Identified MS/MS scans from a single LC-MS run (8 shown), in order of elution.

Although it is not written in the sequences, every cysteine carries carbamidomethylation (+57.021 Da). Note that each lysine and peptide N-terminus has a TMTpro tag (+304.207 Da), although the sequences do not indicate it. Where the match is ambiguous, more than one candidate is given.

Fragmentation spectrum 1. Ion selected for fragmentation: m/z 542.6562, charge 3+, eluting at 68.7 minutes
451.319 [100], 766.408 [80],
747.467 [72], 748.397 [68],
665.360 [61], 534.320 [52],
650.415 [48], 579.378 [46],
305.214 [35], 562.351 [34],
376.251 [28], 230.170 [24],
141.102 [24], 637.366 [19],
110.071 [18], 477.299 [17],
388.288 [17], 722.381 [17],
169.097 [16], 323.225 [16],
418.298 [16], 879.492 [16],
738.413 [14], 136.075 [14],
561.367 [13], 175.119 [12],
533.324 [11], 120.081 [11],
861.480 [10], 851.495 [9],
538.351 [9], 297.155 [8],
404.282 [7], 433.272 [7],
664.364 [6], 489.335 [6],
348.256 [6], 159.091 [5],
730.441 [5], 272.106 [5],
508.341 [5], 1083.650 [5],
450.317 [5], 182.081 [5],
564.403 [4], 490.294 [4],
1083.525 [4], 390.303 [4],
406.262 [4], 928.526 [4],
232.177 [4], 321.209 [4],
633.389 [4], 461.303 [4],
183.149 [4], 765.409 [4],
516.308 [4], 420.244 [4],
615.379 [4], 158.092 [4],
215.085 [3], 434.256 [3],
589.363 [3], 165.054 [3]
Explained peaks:
* 451.319 = y1
* 579.378 = y2
* 650.415 = y3
* 747.467 = y4
* 376.251 = b1
* 477.299 = b2
* 534.320 = b3
* 665.360 = b4
* 766.408 = b5
* 879.492 = b6
* 561.367 = y2-H2O
* 562.351 = y2-NH3
* 633.389 = y3-NH3
* 730.441 = y4-NH3
* 516.308 = b3-H2O
* 748.397 = b5-H2O
* 861.480 = b6-H2O
* 348.256 = a1
* 637.366 = a4
* 738.413 = a5
* 851.495 = a6
* 141.102 = int(PA-CO)
* 169.097 = int(PA)
* 297.155 = int(PAQ)
* 305.214 = whole tag
Candidates: {"ATGMTLPAQK": "very high, 99%"}
Cleavages seen: 9 of 9; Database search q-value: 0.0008; Protein match: Antiviral innate immune response receptor RIG-I (Rigi, Q6Q899)

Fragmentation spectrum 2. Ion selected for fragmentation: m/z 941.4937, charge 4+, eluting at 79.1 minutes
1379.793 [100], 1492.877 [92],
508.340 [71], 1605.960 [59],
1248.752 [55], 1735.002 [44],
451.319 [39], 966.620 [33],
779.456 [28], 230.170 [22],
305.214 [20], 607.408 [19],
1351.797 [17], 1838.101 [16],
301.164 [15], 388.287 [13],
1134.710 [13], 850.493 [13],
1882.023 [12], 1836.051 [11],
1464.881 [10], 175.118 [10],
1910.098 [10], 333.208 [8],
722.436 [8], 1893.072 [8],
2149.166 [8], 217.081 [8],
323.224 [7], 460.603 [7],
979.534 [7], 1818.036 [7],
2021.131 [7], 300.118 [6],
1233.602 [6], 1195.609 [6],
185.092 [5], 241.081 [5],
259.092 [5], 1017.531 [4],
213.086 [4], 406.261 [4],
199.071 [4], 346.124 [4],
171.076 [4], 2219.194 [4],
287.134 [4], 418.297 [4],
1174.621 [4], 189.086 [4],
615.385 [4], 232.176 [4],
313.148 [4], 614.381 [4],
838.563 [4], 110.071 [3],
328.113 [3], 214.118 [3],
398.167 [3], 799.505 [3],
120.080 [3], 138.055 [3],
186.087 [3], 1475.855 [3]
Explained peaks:
* 451.319 = y1
* 508.340 = y2
* 607.408 = y3
* 722.436 = y4
* 779.456 = y5
* 850.493 = y6
* 979.534 = y7
* 1195.609 = y9
* 406.261 = b1
* 838.563 = b2
* 966.620 = b3
* 1134.710 = b5
* 1248.752 = b6
* 1379.793 = b7
* 1492.877 = b8
* 1605.960 = b9
* 1735.002 = b10
* 1836.051 = b11
* 1893.072 = b12
* 2021.131 = b13
* 1475.855 = b8-NH3
* 1818.036 = b11-H2O
* 2219.194 = b15-H2O
* 1174.621 = b16-H2O++
* 1351.797 = a7
* 1464.881 = a8
* 171.076 = int(TS-H2O)
* 186.087 = int(AN)
* 189.086 = int(TS)
* 199.071 = int(ES-H2O)
* 217.081 = int(ES)
* 241.081 = int(EE-H2O)
* 259.092 = int(EE)
* 287.134 = int(TGQ)
* 328.113 = int(ESE-H2O)
* 346.124 = int(ESE)
* 305.214 = whole tag
Candidates: {"TKQPANMILETGQESETTSEEAGDVGK": "very high, 99%"}
Cleavages seen: 20 of 26; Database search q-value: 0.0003; Protein match: Transport and Golgi organization protein 1 homolog (Mia3, Q8BI84)

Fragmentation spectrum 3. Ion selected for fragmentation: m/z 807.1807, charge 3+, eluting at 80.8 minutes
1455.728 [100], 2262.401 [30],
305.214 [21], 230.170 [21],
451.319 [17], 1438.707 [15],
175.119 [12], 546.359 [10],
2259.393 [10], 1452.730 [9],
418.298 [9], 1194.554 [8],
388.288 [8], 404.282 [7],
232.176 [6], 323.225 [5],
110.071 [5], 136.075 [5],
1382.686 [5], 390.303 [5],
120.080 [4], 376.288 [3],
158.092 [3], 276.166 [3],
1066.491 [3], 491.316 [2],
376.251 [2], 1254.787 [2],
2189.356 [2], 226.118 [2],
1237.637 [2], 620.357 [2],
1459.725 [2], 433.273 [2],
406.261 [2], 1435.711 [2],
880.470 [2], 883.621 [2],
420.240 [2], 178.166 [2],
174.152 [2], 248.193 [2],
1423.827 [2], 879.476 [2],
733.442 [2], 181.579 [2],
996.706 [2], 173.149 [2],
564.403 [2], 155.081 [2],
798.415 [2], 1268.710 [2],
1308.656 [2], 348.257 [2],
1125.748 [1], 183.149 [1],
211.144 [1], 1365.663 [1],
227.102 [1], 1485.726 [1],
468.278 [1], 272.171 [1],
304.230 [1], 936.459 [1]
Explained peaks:
* 451.319 = y1
* 883.621 = y2
* 996.706 = y3
* 1125.748 = y4
* 1254.787 = y5
* 404.282 = b1
* 491.316 = b2
* 620.357 = b3
* 733.442 = b4
* 1423.827 = b7
* 376.288 = a1
* 305.214 = whole tag
Candidates: {"VSELKEELKK": "high, 90%"}
Cleavages seen: 9 of 9; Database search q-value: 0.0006; Protein match: Heterogeneous nuclear ribonucleoprotein U (Hnrnpu, Q8VEK3)

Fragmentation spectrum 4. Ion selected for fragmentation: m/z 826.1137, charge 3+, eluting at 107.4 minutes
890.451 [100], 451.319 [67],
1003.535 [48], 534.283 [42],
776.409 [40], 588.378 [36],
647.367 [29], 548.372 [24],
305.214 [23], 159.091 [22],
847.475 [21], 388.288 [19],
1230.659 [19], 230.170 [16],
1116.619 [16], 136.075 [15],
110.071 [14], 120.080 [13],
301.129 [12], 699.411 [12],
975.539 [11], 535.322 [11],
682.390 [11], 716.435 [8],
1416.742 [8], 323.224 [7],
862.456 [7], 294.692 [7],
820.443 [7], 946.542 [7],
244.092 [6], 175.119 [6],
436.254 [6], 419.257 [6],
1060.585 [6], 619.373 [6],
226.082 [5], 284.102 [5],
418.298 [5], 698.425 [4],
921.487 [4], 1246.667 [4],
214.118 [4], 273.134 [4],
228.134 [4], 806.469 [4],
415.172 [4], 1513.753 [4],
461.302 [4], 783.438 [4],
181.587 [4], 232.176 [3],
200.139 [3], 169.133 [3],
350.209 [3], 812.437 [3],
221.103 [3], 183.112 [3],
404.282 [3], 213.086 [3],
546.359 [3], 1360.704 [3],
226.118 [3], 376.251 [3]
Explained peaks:
* 451.319 = y1
* 588.378 = y2
* 294.692 = y2++
* 716.435 = y3
* 847.475 = y4
* 946.542 = y5
* 1060.585 = y6
* 1246.667 = y7
* 1360.704 = y8
* 419.257 = b1
* 534.283 = b2
* 647.367 = b3
* 776.409 = b4
* 890.451 = b5
* 1003.535 = b6
* 1116.619 = b7
* 1230.659 = b8
* 1416.742 = b9
* 698.425 = y3-H2O
* 699.411 = y3-NH3
* 350.209 = y3-NH3++
* 1513.753 = b10-NH3
* 619.373 = a3
* 862.456 = a5
* 975.539 = a6
* 820.443 = prec-NH3+++
* 200.139 = int(NI-CO)
* 214.118 = int(NV)
* 226.082 = int(EN-H2O)
* 228.134 = int(NI)
* 244.092 = int(EN)
* 273.134 = int(NW-CO)
* 301.129 = int(NW)
* 415.172 = int(NWN)
* 110.071 = immonium H
* 159.091 = immonium W
* 305.214 = whole tag
Candidates: {"NDIENILNWNVMQHK": "very high, 99%"}
Cleavages seen: 14 of 14; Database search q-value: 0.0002; Protein match: Cytoplasmic aconitate hydratase (Aco1, P28271)

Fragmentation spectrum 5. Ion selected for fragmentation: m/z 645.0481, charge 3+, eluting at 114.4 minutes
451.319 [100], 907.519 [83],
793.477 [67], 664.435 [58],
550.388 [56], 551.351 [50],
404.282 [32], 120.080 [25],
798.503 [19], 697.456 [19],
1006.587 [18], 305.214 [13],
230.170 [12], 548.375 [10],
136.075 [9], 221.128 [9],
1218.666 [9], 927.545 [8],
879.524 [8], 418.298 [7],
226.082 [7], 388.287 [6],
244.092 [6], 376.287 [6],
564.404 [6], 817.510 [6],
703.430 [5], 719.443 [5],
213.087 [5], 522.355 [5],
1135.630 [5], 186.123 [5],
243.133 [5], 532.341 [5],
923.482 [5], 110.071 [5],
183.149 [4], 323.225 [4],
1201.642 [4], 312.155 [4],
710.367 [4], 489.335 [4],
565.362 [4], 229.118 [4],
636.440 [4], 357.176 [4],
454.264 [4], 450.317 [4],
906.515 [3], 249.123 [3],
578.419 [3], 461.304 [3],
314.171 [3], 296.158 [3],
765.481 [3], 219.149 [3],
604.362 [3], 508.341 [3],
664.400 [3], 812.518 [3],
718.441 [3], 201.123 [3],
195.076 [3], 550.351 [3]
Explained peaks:
* 451.319 = y1
* 550.388 = y2
* 697.456 = y3
* 798.503 = y4
* 927.545 = y5
* 404.282 = b1
* 551.351 = b2
* 664.435 = b3
* 793.477 = b4
* 907.519 = b5
* 1006.587 = b6
* 1135.630 = b7
* 1218.666 = b8-H2O
* 376.287 = a1
* 636.440 = a3
* 765.481 = a4
* 879.524 = a5
* 201.123 = int(VE-CO)
* 221.128 = int(TF-CO)
* 226.082 = int(EN-H2O)
* 229.118 = int(VE)
* 243.133 = int(LE)
* 244.092 = int(EN)
* 249.123 = int(TF)
* 357.176 = int(LEN)
* 120.080 = immonium F
* 305.214 = whole tag
Candidates: {"VFLENVETFVK": "very high, 99%"}
Cleavages seen: 10 of 10; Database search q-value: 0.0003; Protein match: Elongator complex protein 1 (Elp1, Q7TT37)

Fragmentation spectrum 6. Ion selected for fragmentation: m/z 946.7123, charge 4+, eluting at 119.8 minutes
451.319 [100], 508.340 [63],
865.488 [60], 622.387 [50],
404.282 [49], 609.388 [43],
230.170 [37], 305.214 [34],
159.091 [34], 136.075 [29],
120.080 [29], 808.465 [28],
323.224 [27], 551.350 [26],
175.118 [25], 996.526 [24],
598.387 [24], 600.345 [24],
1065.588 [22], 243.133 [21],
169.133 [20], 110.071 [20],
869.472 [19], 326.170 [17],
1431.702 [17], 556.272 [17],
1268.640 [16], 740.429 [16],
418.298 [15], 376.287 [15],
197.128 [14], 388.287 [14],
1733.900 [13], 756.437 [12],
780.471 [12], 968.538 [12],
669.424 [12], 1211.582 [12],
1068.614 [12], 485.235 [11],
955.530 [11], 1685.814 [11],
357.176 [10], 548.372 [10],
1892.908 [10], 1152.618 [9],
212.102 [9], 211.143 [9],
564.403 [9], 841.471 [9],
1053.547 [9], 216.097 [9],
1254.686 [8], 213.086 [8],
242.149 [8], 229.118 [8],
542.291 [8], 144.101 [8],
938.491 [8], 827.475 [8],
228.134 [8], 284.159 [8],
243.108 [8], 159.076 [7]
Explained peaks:
* 451.319 = y1
* 508.340 = y2
* 609.388 = y3
* 740.429 = y4
* 869.472 = y5
* 968.538 = y6
* 1065.588 = y7
* 1152.618 = y8
* 404.282 = b1
* 551.350 = b2
* 622.387 = b3
* 808.465 = b4
* 865.488 = b5
* 996.526 = b6
* 1053.547 = b7
* 1268.640 = b9
* 1431.702 = b10
* 376.287 = a1
* 780.471 = a4
* 159.076 = int(GT)
* 169.133 = int(PV-CO)
* 197.128 = int(PV)
* 216.097 = int(TN)
* 229.118 = int(VE)
* 242.149 = int(QL)
* 284.159 = int(SPV)
* 326.170 = int(PVE)
* 120.080 = immonium F
* 136.075 = immonium Y
* 159.091 = immonium W
* 305.214 = whole tag
Candidates: {"VFAWGMGTNYQLGTGQDEDAWSPVEMTGK": "very high, 99%"}
Cleavages seen: 17 of 28; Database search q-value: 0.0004; Protein match: Regulator of chromosome condensation (Rcc1, Q8VE37)

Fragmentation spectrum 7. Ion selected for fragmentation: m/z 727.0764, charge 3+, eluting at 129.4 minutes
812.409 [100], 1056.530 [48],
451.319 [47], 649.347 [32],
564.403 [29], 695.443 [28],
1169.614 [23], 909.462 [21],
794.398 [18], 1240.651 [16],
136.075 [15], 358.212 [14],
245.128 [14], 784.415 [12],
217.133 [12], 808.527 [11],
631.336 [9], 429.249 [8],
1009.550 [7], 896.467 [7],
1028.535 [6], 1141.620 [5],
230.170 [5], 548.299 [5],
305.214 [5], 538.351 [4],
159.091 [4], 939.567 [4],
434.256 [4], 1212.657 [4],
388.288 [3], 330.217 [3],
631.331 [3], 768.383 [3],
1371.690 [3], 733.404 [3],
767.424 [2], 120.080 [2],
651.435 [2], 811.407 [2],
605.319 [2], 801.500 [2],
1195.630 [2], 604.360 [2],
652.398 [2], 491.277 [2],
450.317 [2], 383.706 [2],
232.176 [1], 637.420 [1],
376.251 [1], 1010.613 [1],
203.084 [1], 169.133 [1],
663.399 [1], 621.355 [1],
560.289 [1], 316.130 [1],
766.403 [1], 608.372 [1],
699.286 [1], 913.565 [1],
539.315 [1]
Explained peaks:
* 451.319 = y1
* 564.403 = y2
* 695.443 = y3
* 808.527 = y4
* 939.567 = y5
* 1010.613 = y6
* 434.256 = b1
* 548.299 = b2
* 649.347 = b3
* 812.409 = b4
* 909.462 = b5
* 1056.530 = b6
* 1169.614 = b7
* 1240.651 = b8
* 1371.690 = b9
* 631.336 = b3-H2O
* 794.398 = b4-H2O
* 621.355 = a3
* 784.415 = a4
* 1028.535 = a6
* 1141.620 = a7
* 1212.657 = a8
* 203.084 = int(AM)
* 217.133 = int(PF-CO)
* 245.128 = int(PF)
* 358.212 = int(PFL)
* 429.249 = int(PFLA)
* 560.289 = int(PFLAM)
* 120.080 = immonium F
* 136.075 = immonium Y
* 305.214 = whole tag
Candidates: {"ENTYPFLAMIMLK": "very high, 99%"}
Cleavages seen: 12 of 12; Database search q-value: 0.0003; Protein match: FAS-associated factor 2 (Faf2, Q3TDN2)

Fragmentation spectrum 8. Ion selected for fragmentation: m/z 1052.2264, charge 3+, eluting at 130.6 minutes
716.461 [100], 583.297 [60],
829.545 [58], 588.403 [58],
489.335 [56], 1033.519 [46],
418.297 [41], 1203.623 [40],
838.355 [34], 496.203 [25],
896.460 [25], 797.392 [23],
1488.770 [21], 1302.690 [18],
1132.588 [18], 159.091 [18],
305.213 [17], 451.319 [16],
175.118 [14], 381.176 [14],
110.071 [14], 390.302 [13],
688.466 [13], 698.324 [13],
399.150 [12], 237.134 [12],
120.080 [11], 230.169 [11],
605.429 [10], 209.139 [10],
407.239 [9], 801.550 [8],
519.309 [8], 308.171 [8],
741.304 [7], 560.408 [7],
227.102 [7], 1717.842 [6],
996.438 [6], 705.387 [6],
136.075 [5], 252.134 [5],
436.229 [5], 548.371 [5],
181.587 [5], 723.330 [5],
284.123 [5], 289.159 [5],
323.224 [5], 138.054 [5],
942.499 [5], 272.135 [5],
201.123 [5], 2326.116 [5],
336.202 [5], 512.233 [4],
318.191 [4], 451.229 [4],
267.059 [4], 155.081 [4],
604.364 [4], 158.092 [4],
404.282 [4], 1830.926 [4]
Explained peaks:
* 175.118 = y1
* 289.159 = y2
* 436.229 = y3
* 583.297 = y4
* 698.324 = y5
* 797.392 = y6
* 896.460 = y7
* 1033.519 = y8
* 1132.588 = y9
* 1203.623 = y10
* 1302.690 = y11
* 1488.770 = y12
* 1717.842 = y14
* 1830.926 = y15
* 2326.116 = y20
* 418.297 = b1
* 489.335 = b2
* 588.403 = b3
* 716.461 = b4
* 829.545 = b5
* 158.092 = y1-NH3
* 272.135 = y2-NH3
* 390.302 = a1
* 560.408 = a3
* 688.466 = a4
* 801.550 = a5
* 155.081 = int(PG)
* 209.139 = int(VH-CO)
* 237.134 = int(VH)
* 252.134 = int(PPG)
* 284.123 = int(PGE)
* 308.171 = int(AVH)
* 336.202 = int(VHV)
* 381.176 = int(PPGE)
* 399.150 = int(PGED)
* 407.239 = int(VAVH)
* 451.229 = int(HVVD)
* 496.203 = int(PPGED)
* 512.233 = int(PGEDL)
* 110.071 = immonium H
* 120.080 = immonium F
* 159.091 = immonium W
* 305.213 = whole tag
Candidates: {"LAVQLPPGEDLNDWVAVHVVDFFNR": "very high, 99%"}
Cleavages seen: 19 of 24; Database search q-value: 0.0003; Protein match: MOB kinase activator 3A (Mob3a, Q8BSU7)

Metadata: Sample source (organism): Mus musculus. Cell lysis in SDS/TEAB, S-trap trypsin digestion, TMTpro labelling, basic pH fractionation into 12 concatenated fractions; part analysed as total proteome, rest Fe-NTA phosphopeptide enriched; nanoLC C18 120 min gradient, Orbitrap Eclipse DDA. Sample conditions: material: chondrocytes; extract: total protein (unenriched); fraction: 01. Proteins were subjected to digestion with trypsin.